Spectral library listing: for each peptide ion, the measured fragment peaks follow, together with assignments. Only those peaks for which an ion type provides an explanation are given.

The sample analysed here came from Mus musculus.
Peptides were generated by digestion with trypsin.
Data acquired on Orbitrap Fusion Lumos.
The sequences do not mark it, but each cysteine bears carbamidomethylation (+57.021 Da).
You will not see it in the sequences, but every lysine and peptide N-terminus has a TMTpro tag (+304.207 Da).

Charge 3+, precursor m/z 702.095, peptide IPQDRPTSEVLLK
305.216,55.1 [intact tag]
341.147,6.4 [int PQD]
390.306,47.3 [a1]
418.301,100.0 [b1]
451.322,44.4 [y1]
457.774,11.8 [b5++]
497.249,10.5 [int PQDR]
564.405,26.1 [y2]
664.863,21.6 [b9++]
673.922,17.0 [y9++]
677.486,17.6 [y3]
714.398,16.4 [b10++]
758.437,16.5 [b4]
770.943,17.7 [b11++]
776.566,9.5 [y4]
827.484,11.4 [b12++]
843.991,26.6 [y12++]
897.511,14.7 [b5-NH3]
914.538,6.9 [b5]
1190.720,17.2 [y8]
1328.714,6.7 [b9]
1686.961,6.8 [y12]
Probability: 99%

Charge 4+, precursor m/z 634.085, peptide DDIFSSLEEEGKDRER
112.088,4.5 [imm. R-NH3]
120.081,100.0 [imm. F]
175.119,24.9 [y1]
230.636,14.9 [y3++]
286.152,4.3 [y2-H2O]
304.166,7.6 [y2]
305.216,4.6 [intact tag]
355.545,4.7 [y6+++]
398.560,7.8 [y7+++]
420.242,9.2 [b1]
441.575,6.5 [y8+++]
443.242,6.4 [y3-NH3]
460.266,17.1 [y3]
524.303,5.6 [y6-NH3++]
532.813,8.1 [y6++]
535.271,91.2 [b2]
620.362,7.3 [a3]
648.355,72.4 [b3]
652.853,5.1 [y8-H2O++]
653.346,7.4 [y8-NH3++]
661.858,9.2 [y8++]
705.362,6.7 [y15+++]
717.373,4.4 [y9-H2O++]
717.862,10.2 [y9-NH3++]
726.381,9.3 [y9++]
774.407,4.4 [y10-NH3++]
782.918,9.1 [y10++]
795.427,15.0 [b4]
817.925,6.7 [y11-NH3++]
826.433,12.9 [y11++]
860.946,8.0 [y12-H2O++]
861.443,12.0 [y12-NH3++]
864.455,6.5 [b5-H2O]
869.950,28.4 [y12++]
882.455,5.0 [b5]
934.483,4.5 [y13-H2O++]
934.968,7.7 [y13-NH3++]
943.486,19.0 [y13++]
951.478,8.2 [b6-H2O]
969.489,4.4 [b6]
Probability: 99%

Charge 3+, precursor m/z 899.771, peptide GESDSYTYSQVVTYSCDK
101.072,5.8 [imm. Q]
136.076,100.0 [imm. Y]
216.099,10.3 [int SQ]
223.110,6.1 [int SY-CO]
237.125,14.5 [int YT-CO]
247.107,4.9 [int YT-H2O]
251.103,6.3 [int SY]
265.120,9.4 [int YT]
305.217,12.0 [intact tag]
451.319,19.3 [y1]
491.283,7.2 [b2]
566.350,16.2 [y2]
578.313,5.3 [b3]
693.339,33.0 [b4]
726.383,12.0 [y3]
762.365,14.8 [b5-H2O]
780.374,38.0 [b5]
813.411,35.3 [y4]
915.437,10.8 [a6]
925.425,7.7 [b6-H2O]
943.434,28.6 [b6]
976.478,13.4 [y5]
1026.469,32.9 [b7-H2O]
1044.484,29.8 [b7]
1077.531,8.6 [y6]
1176.591,6.9 [y7]
1189.551,5.0 [b8-H2O]
1207.545,4.7 [b8]
Probability: 99%

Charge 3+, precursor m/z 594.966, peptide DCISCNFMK
120.081,59.2 [imm. F]
305.216,14.2 [intact tag]
420.243,36.2 [b1]
451.322,81.5 [y1]
552.277,23.0 [a2]
580.274,100.0 [b2]
582.361,52.7 [y2]
665.365,16.8 [a3]
693.360,36.9 [b3]
762.385,23.2 [b4-H2O]
780.393,19.2 [b4]
1054.467,8.9 [b6]
Probability: 99%

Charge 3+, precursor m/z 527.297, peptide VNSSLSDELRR
112.087,16.8 [imm. R-NH3]
158.093,8.7 [y1-NH3]
175.120,100.0 [y1]
222.657,24.4 [y3++]
278.173,9.6 [y4-H2O++]
287.179,38.4 [y4++]
305.214,16.8 [intact tag]
332.112,9.2 [int SDE]
376.290,11.9 [a1]
388.206,9.1 [y6++]
404.284,36.7 [b1]
427.281,13.7 [y3-NH3]
518.328,36.1 [b2]
556.323,21.2 [y4-NH3]
573.350,23.7 [y4]
587.350,13.4 [b3-H2O]
588.805,12.5 [y10++]
605.363,24.4 [b3]
671.351,17.8 [y5-NH3]
674.384,20.9 [b4-H2O]
688.373,8.0 [y5]
692.394,29.7 [b4]
703.382,9.1 [b10++]
758.382,42.5 [y6-NH3]
775.411,17.4 [y6]
871.465,11.8 [y7-NH3]
958.500,15.5 [y8-NH3]
1045.538,13.7 [y9-NH3]
1159.572,32.6 [y10-NH3]
Probability: 99%

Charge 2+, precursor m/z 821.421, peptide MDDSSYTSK
305.215,47.2 [intact tag]
436.259,29.1 [b1]
451.323,100.0 [y1]
538.352,42.2 [y2]
551.285,27.8 [b2]
639.403,30.3 [y3]
666.317,45.8 [b3]
753.353,21.1 [b4]
840.369,20.3 [b5]
Probability: 99%